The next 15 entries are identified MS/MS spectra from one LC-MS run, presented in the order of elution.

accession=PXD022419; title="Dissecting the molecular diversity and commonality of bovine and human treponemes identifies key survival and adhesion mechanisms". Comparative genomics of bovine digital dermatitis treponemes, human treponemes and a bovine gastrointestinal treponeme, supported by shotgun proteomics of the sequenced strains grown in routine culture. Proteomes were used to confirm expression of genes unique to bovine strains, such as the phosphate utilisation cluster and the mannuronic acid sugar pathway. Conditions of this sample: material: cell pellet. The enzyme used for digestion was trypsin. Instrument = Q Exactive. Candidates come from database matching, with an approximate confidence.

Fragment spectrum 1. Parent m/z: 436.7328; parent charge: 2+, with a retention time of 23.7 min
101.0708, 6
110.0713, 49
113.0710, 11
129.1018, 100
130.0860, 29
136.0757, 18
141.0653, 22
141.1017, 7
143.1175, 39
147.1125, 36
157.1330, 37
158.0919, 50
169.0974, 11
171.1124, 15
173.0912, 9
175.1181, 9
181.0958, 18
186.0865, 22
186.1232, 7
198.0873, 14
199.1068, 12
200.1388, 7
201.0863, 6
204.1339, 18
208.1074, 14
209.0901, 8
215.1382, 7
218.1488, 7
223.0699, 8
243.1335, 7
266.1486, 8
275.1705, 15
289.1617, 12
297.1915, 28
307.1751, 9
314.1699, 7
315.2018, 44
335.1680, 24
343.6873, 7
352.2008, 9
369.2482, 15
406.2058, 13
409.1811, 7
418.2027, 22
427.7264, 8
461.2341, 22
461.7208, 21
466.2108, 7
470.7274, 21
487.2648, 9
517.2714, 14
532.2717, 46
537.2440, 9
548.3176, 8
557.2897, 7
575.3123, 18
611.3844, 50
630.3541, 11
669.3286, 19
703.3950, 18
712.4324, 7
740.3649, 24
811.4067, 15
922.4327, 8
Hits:
1. QNLVENR [0.90]
Mass error: -0.2 ppm
Peak identities:
175.1181 → y1
289.1617 → y2
418.2027 → y3
517.2714 → y4
630.3541 → y5
158.0919 → y1-NH3
101.0708 → a1
427.7264 → precursor-H2O++

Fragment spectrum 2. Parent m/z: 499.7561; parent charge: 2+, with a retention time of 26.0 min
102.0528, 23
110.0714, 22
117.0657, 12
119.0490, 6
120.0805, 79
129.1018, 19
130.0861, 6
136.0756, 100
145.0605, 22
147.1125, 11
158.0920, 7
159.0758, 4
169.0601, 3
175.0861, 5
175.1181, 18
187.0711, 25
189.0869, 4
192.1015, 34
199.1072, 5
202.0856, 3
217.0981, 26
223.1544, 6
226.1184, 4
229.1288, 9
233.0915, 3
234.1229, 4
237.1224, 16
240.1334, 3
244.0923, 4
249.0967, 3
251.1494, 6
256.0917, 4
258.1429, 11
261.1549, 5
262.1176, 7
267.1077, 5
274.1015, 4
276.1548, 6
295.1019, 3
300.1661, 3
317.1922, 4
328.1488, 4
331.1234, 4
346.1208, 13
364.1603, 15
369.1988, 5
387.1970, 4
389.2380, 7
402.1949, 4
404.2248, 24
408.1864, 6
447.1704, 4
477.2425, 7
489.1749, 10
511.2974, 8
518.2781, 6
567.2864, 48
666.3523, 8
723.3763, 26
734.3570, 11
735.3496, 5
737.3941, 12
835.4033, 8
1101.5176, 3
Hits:
1. FNPEHINK [0.95]
Mass error: -0.5 ppm
Peak identities:
147.1125 → y1
261.1549 → y2
511.2974 → y4
737.3941 → y6
369.1988 → y6++
262.1176 → b2
129.1018 → y1-H2O
130.0861 → y1-NH3
234.1229 → a2
364.1603 → PEH internal
477.2425 → PEHI internal
110.0714 → immonium H
120.0805 → immonium F
Likely also present: YTSEEIEK (2+), giving y2 276.1548, y3 389.2380, y4 518.2781, y6 734.3570, y7 835.4033

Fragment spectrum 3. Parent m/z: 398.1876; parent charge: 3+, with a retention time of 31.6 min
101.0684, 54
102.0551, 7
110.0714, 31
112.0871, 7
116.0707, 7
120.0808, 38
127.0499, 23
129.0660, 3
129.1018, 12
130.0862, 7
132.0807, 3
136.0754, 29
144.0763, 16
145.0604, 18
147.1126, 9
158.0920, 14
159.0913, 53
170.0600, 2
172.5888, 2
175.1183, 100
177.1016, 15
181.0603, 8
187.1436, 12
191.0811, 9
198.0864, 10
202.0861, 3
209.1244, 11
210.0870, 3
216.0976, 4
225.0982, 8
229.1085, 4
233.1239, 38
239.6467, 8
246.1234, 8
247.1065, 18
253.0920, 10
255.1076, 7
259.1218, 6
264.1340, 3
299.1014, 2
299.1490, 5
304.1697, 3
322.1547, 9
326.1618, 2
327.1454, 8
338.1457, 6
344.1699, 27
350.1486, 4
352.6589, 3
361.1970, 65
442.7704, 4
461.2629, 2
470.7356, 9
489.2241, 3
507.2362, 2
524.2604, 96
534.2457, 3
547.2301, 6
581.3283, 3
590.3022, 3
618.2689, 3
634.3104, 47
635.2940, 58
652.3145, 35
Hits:
1. DHGFEEFRR [0.85]
Mass error: -1.0 ppm
Peak identities:
175.1183 → y1
239.6467 → y3++
304.1697 → y4++
470.7356 → y7++
253.0920 → b2
127.0499 → b2++
158.0920 → y1-NH3
461.2629 → y3-NH3
590.3022 → y4-NH3
225.0982 → a2
102.0551 → immonium E
110.0714 → immonium H
112.0871 → immonium R-NH3
120.0808 → immonium F

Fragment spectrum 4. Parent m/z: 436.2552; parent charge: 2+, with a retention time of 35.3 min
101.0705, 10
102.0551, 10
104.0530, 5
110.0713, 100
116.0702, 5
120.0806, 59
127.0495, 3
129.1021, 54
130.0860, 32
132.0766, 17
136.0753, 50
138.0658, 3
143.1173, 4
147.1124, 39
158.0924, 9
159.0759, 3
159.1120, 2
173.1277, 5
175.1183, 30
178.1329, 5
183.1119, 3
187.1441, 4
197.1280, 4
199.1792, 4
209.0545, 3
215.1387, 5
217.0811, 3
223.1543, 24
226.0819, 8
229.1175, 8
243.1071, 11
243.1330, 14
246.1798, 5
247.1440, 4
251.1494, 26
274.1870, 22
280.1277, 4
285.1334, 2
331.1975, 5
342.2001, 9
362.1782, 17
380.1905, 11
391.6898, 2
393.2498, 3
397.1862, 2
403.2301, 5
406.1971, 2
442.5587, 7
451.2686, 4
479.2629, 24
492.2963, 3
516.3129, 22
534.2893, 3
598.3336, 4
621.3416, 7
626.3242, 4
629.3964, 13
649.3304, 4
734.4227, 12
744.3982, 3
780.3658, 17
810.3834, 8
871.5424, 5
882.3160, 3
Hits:
1. HLEVFVK [0.99]
Mass error: -0.6 ppm
Peak identities:
147.1124 → y1
246.1798 → y2
393.2498 → y3
251.1494 → b2
380.1905 → b3
479.2629 → b4
626.3242 → b5
129.1021 → y1-H2O
130.0860 → y1-NH3
362.1782 → b3-H2O
223.1543 → a2
598.3336 → a5
215.1387 → LE-CO internal
229.1175 → EV internal
243.1330 → LE internal
247.1440 → VF internal
342.2001 → LEV internal
102.0551 → immonium E
110.0713 → immonium H
120.0806 → immonium F

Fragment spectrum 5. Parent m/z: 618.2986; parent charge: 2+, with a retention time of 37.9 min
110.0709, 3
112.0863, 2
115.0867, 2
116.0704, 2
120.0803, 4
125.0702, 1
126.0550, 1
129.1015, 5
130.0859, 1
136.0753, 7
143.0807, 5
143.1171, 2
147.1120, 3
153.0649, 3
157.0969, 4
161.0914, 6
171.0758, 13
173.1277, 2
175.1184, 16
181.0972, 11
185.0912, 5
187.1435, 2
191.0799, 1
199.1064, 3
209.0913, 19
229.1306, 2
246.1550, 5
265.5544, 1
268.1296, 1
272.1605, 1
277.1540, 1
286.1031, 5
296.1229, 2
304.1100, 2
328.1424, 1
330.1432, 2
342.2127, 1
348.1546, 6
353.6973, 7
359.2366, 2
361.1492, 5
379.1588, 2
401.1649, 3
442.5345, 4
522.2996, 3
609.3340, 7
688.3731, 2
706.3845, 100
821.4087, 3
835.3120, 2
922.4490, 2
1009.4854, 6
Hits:
1. EPSTDPSYLAR [0.99]
Mass error: -0.3 ppm
Peak identities:
175.1184 → y1
246.1550 → y2
359.2366 → y3
522.2996 → y4
609.3340 → y5
706.3845 → y6
353.6973 → y6++
821.4087 → y7
922.4490 → y8
1009.4854 → y9
229.1306 → y2-NH3
342.2127 → y3-NH3
688.3731 → y6-H2O
209.0913 → b2-H2O
296.1229 → b3-H2O
199.1064 → a2
157.0969 → PS-CO internal
185.0912 → PS internal
277.1540 → YL internal
286.1031 → STD-H2O internal
304.1100 → STD internal
330.1432 → PSY-H2O internal
348.1546 → PSY internal
401.1649 → PSTD internal
112.0863 → immonium R-NH3
136.0753 → immonium Y

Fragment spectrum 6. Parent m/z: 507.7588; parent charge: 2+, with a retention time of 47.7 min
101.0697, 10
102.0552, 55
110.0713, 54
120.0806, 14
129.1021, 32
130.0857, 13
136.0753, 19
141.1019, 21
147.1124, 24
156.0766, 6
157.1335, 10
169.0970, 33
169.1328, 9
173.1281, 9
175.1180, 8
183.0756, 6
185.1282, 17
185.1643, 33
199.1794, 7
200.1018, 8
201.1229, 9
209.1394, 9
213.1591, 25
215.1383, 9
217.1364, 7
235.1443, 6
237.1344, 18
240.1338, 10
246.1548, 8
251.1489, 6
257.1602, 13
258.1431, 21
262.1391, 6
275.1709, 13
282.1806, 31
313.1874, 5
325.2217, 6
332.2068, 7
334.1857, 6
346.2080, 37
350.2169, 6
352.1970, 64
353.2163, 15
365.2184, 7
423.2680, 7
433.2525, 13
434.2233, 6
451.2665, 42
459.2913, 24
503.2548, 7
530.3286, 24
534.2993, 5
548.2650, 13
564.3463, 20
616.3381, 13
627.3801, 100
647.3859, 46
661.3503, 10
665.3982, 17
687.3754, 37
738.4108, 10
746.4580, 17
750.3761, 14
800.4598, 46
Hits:
1. (-17.03)-QEILNATDK [0.90]
Mass error: +0.1 ppm
Peak identities:
147.1124 → y1
262.1391 → y2
434.2233 → y4
548.2650 → y5
661.3503 → y6
129.1021 → y1-H2O
130.0857 → y1-NH3
101.0697 → immonium Q
102.0552 → immonium E
Likely also present: TLHVLTVEPALAQK (3+), giving b2 215.1383, y2 275.1709, y3 346.2080, b3 352.1970, b4 451.2665, y4 459.2913, y5 530.3286, b5 564.3463, y6 627.3801, b6 665.3982

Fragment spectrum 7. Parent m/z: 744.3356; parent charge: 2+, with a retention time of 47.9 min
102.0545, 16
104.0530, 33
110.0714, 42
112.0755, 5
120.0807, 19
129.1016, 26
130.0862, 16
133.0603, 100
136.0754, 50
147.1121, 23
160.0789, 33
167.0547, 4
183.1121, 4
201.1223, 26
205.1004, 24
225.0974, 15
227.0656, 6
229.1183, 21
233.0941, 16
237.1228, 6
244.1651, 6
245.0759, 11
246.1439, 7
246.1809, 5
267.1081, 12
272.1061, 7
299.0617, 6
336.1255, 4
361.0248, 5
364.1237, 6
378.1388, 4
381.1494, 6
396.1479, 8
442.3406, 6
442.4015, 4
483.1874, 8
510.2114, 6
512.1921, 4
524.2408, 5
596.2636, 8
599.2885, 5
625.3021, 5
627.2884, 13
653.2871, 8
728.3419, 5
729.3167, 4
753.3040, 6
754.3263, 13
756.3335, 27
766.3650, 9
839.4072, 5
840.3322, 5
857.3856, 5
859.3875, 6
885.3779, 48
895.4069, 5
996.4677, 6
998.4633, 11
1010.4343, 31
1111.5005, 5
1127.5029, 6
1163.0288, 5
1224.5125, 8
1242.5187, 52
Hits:
1. MTGLSHEEIEDLN [0.99]
Mass error: -2.9 ppm
Peak identities:
133.0603 → y1
246.1439 → y2
233.0941 → b2
627.2884 → b6
756.3335 → b7
885.3779 → b8
998.4633 → b9
1127.5029 → b10
1242.5187 → b11
229.1183 → y2-NH3
272.1061 → b3-H2O
1224.5125 → b11-H2O
205.1004 → a2
728.3419 → a7
857.3856 → a8
183.1121 → LS-H2O internal
201.1223 → LS internal
225.0974 → SH internal
227.0656 → ED-H2O internal
245.0759 → ED internal
267.1081 → HE internal
378.1388 → HEE-H2O internal
396.1479 → HEE internal
102.0545 → immonium E
104.0530 → immonium M
110.0714 → immonium H

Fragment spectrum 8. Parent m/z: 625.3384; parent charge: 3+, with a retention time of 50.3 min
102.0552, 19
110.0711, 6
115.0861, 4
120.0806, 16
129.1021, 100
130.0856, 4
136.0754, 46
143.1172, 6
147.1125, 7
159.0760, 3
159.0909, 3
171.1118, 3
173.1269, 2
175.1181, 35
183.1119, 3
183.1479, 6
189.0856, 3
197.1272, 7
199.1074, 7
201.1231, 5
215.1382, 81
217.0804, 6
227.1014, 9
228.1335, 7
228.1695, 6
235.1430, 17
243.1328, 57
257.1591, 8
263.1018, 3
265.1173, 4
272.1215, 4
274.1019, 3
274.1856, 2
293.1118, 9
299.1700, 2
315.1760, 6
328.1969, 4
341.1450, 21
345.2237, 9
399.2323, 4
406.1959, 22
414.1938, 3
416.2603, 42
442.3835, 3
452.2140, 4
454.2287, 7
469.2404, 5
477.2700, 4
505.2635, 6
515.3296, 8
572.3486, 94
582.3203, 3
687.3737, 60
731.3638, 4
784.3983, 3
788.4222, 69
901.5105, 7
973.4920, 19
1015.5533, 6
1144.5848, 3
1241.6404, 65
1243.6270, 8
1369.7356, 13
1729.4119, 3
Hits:
1. LEYVKPENITDGVAAVR [0.99]
Mass error: -0.6 ppm
Peak identities:
175.1181 → y1
274.1856 → y2
345.2237 → y3
416.2603 → y4
515.3296 → y5
572.3486 → y6
687.3737 → y7
788.4222 → y8
901.5105 → y9
1015.5533 → y10
1144.5848 → y11
1241.6404 → y12
1369.7356 → y13
243.1328 → b2
406.1959 → b3
505.2635 → b4
973.4920 → b8
257.1591 → y2-NH3
328.1969 → y3-NH3
399.2323 → y4-NH3
215.1382 → a2
477.2700 → a4
143.1172 → VA-CO internal
171.1118 → VA internal
189.0856 → TD-CO internal
199.1074 → PE-CO internal
217.0804 → TD internal
227.1014 → PE internal
228.1335 → NI internal
228.1695 → VK internal
265.1173 → EY-CO internal
272.1215 → DGV internal
274.1019 → TDG internal
293.1118 → EY internal
299.1700 → GVAA internal
341.1450 → PEN internal
454.2287 → PENI internal
469.2404 → KPEN internal
102.0552 → immonium E
136.0754 → immonium Y

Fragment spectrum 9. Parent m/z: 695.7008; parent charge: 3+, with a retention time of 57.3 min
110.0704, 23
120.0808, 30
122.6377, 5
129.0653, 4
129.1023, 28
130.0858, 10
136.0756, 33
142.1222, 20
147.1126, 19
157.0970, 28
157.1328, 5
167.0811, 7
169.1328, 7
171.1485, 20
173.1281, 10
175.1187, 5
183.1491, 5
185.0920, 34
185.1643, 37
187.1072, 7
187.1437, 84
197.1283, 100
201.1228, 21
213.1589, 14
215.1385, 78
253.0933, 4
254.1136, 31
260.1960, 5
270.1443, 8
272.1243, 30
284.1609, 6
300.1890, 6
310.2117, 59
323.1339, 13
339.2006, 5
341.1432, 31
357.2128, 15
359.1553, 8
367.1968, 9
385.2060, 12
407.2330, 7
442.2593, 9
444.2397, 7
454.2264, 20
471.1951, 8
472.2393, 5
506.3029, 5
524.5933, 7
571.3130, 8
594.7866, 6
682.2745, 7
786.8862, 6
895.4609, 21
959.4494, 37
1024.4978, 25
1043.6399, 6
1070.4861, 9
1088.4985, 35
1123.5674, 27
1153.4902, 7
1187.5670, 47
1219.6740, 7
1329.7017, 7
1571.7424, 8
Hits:
1. ITLVSPSSIVEGGSHDVM(+15.99)LK [0.90]
Mass error: -0.9 ppm
Peak identities:
147.1126 → y1
260.1960 → y2
407.2330 → y3
506.3029 → y4
959.4494 → y9
1088.4985 → y10
1187.5670 → y11
215.1385 → b2
129.1023 → y1-H2O
130.0858 → y1-NH3
895.4609 → y9-CH4SO
1024.4978 → y10-CH4SO
1070.4861 → y10-H2O
1123.5674 → y11-CH4SO
197.1283 → b2-H2O
310.2117 → b3-H2O
187.1437 → a2
157.0970 → SP-CO internal
167.0811 → SP-H2O internal
173.1281 → SI-CO internal
185.0920 → SP internal
185.1643 → LV-CO internal
187.1072 → VS internal
201.1228 → SI internal
213.1589 → LV internal
253.0933 → HD internal
254.1136 → SPS-H2O internal
272.1243 → SPS internal
284.1609 → VSP internal
300.1890 → LVS internal
359.1553 → SPSS internal
385.2060 → PSSI internal
110.0704 → immonium H

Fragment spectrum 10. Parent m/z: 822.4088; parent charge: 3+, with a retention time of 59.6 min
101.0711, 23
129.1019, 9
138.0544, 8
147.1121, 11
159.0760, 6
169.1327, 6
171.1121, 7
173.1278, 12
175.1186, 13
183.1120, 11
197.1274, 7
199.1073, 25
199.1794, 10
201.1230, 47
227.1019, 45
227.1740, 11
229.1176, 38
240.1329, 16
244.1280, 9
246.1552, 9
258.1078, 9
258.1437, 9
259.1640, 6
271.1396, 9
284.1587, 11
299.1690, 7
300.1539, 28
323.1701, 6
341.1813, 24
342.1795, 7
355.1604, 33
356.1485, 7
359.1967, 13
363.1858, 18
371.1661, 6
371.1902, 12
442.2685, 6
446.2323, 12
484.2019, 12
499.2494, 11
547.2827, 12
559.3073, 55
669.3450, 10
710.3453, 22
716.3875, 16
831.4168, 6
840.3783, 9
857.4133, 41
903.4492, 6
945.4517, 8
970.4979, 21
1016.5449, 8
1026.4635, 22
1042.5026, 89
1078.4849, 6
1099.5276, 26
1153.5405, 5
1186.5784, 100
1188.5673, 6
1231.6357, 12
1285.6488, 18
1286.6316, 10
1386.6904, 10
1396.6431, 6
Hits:
1. DLAAQIGIDTAPEQPEEQPVSEK [0.99]
Mass error: +3.1 ppm
Peak identities:
147.1121 → y1
363.1858 → y3
559.3073 → y5
945.4517 → y8
1042.5026 → y9
1396.6431 → y12
229.1176 → b2
300.1539 → b3
371.1902 → b4
499.2494 → b5
129.1019 → y1-H2O
258.1437 → y2-H2O
1153.5405 → y10-NH3
201.1230 → a2
271.1396 → AAQ internal
284.1587 → PVS internal
299.1690 → QIG internal
355.1604 → PEQ internal
484.2019 → EQPE internal
101.0711 → immonium Q
Likely also present: GTVTVSEIFYTSPSR (2+), giving b2 159.0760, y1 175.1186, y4 446.2323, y5 547.2827, y6 710.3453, y7 857.4133, y8 970.4979, y12 1386.6904

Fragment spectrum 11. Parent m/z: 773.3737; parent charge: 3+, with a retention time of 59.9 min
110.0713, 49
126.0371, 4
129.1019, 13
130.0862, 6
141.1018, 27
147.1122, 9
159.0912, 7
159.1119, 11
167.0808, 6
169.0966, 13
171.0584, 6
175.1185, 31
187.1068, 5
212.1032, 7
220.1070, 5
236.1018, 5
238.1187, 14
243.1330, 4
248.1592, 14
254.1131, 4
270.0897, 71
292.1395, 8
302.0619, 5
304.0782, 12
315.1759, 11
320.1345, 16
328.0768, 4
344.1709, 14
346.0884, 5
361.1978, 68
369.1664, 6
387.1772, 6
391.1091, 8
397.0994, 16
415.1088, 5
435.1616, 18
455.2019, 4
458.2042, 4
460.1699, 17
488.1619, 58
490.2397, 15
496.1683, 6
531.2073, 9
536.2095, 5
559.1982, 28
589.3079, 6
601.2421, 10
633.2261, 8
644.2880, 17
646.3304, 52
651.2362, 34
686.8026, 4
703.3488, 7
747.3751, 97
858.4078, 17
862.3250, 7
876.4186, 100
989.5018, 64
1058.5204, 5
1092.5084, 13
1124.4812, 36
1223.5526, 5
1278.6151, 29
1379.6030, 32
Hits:
1. (-17.03)-QAHDTDPNLSAHTMLENLVTK [0.90]
Mass error: -0.7 ppm
Peak identities:
147.1122 → y1
248.1592 → y2
320.1345 → b3
435.1616 → b4
536.2095 → b5
651.2362 → b6
862.3250 → b8
129.1019 → y1-H2O
130.0862 → y1-NH3
633.2261 → b6-H2O
292.1395 → a3
110.0713 → immonium H

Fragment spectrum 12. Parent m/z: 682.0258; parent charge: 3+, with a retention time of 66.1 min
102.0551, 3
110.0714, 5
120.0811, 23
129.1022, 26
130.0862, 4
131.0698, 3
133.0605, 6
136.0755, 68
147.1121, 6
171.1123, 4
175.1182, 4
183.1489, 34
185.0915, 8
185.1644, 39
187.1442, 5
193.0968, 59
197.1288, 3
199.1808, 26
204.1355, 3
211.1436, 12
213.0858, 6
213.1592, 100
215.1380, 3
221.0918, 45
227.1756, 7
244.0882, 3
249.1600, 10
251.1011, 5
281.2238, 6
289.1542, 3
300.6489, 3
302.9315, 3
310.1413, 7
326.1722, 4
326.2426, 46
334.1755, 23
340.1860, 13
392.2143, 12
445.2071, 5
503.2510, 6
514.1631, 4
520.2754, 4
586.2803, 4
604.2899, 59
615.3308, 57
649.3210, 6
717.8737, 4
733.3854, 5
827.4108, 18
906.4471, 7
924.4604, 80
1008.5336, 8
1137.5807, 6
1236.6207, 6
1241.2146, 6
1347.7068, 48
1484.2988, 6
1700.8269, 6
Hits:
1. GYLIYSPIEYLKPDTSGK [0.99]
Mass error: -0.4 ppm
Peak identities:
147.1121 → y1
204.1355 → y2
392.2143 → y4
604.2899 → y6
1008.5336 → y9
1137.5807 → y10
1347.7068 → y12
717.8737 → y13++
221.0918 → b2
334.1755 → b3
129.1022 → y1-H2O
130.0862 → y1-NH3
586.2803 → y6-H2O
193.0968 → a2
340.1860 → PIE internal
503.2510 → PIEY internal
102.0551 → immonium E
136.0755 → immonium Y
Likely also present: VLLIPPDPLEEK (2+), giving b2 213.1592, b3 326.2426, y5 615.3308, y7 827.4108, y8 924.4604

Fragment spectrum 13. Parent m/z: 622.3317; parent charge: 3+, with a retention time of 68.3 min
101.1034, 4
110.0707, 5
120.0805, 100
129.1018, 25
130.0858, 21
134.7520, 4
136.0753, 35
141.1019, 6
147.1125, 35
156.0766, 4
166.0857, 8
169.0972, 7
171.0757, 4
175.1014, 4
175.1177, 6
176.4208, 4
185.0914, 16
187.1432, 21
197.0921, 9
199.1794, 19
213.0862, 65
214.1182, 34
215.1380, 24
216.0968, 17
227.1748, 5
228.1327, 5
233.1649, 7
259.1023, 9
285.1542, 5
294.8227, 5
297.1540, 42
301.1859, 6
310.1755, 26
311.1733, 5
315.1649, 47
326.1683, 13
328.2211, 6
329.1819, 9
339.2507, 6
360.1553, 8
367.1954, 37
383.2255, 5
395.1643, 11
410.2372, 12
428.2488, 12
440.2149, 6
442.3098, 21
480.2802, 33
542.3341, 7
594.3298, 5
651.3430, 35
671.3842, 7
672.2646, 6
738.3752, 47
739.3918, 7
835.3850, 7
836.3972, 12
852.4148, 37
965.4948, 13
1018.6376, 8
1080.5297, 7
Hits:
1. VNTLIFPDLNSGNIGYK [0.99]
Mass error: +0.1 ppm
Peak identities:
147.1125 → y1
310.1755 → y2
367.1954 → y3
480.2802 → y4
651.3430 → y6
738.3752 → y7
852.4148 → y8
965.4948 → y9
1080.5297 → y10
214.1182 → b2
315.1649 → b3
428.2488 → b4
129.1018 → y1-H2O
130.0858 → y1-NH3
835.3850 → y8-NH3
197.0921 → b2-NH3
297.1540 → b3-H2O
410.2372 → b4-H2O
185.0914 → PD-CO internal
187.1432 → TL-CO internal
199.1794 → LI-CO internal
213.0862 → PD internal
215.1380 → TL internal
216.0968 → NT internal
227.1748 → LI internal
228.1327 → LN internal
259.1023 → NSG internal
285.1542 → GNI internal
326.1683 → PDL internal
328.2211 → TLI internal
329.1819 → NTL internal
360.1553 → FPD internal
440.2149 → PDLN internal
120.0805 → immonium F
136.0753 → immonium Y

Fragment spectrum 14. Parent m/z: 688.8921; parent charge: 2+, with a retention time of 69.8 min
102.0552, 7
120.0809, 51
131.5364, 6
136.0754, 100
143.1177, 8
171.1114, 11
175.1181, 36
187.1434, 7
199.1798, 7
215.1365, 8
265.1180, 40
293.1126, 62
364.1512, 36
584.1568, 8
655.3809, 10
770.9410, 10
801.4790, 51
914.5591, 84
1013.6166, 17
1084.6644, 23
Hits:
1. YEAVILASIIER [0.90]
Mass error: -1.1 ppm
Peak identities:
175.1181 → y1
801.4790 → y7
914.5591 → y8
1013.6166 → y9
1084.6644 → y10
293.1126 → b2
364.1512 → b3
265.1180 → a2
143.1177 → AV-CO internal
171.1114 → AV internal
102.0552 → immonium E
136.0754 → immonium Y

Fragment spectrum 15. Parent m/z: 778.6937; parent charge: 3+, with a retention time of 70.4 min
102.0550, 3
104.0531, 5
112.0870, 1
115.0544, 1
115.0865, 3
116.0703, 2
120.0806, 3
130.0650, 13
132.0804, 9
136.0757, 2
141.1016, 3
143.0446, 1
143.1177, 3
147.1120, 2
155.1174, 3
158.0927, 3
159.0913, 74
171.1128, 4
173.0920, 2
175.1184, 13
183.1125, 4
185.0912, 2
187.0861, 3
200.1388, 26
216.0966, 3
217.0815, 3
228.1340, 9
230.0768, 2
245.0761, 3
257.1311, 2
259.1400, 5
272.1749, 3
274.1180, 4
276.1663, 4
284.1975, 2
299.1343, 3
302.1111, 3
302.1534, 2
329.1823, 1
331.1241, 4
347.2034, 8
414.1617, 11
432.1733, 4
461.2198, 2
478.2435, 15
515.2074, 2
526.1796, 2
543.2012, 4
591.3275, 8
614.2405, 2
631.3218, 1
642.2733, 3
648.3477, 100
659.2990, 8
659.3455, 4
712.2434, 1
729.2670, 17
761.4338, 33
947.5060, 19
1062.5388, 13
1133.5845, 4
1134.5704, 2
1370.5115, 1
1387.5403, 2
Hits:
1. NITDNTPSNDEADWIGIMATR [0.99]
Mass error: -0.1 ppm
Peak identities:
175.1184 → y1
276.1663 → y2
347.2034 → y3
478.2435 → y4
591.3275 → y5
648.3477 → y6
761.4338 → y7
947.5060 → y8
1062.5388 → y9
1133.5845 → y10
228.1340 → b2
329.1823 → b3
659.2990 → b6
158.0927 → y1-NH3
259.1400 → y2-NH3
461.2198 → y4-NH3
631.3218 → y6-NH3
642.2733 → b6-NH3
200.1388 → a2
143.1177 → IG-CO internal
171.1128 → IG internal
173.0920 → AT internal
185.0912 → PS internal
216.0966 → NT internal
217.0815 → TD internal
230.0768 → DN internal
245.0761 → DE internal
274.1180 → DW-CO internal
284.1975 → IGI internal
299.1343 → PSN internal
302.1111 → DW internal
302.1534 → GIM internal
331.1241 → TDN internal
414.1617 → PSND internal
432.1733 → TDNT internal
543.2012 → PSNDE internal
614.2405 → PSNDEA internal
102.0550 → immonium E
104.0531 → immonium M
112.0870 → immonium R-NH3
159.0913 → immonium W